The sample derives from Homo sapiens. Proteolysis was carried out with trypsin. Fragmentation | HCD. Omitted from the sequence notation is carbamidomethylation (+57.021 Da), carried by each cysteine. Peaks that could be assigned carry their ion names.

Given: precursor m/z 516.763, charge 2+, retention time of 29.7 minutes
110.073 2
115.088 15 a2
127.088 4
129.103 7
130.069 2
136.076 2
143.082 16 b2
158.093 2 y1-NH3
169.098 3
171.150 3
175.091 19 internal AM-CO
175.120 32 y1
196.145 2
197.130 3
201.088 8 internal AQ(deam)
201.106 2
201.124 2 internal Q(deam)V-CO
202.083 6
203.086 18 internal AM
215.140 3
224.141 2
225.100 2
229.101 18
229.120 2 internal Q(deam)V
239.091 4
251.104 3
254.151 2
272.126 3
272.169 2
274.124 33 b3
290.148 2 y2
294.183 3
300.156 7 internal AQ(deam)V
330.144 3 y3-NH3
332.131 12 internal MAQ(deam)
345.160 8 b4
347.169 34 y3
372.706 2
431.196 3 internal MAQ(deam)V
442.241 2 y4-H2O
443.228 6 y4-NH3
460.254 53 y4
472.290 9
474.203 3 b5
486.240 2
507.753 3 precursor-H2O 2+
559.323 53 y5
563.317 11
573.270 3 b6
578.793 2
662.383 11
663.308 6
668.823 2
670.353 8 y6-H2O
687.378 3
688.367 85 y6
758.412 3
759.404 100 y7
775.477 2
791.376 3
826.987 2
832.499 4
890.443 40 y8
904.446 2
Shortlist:
  AAMAQ(deam)VIGDR (very high)
PTMs: deamidation on Q5; Calculated monoisotopic mass: 1031.5070 Da; Intensity explained: 80%; From protein: N-acylethanolamine-hydrolyzing acid amidase (NAAA, Q02083); Species: Homo sapiens; Stretches of unproven order: none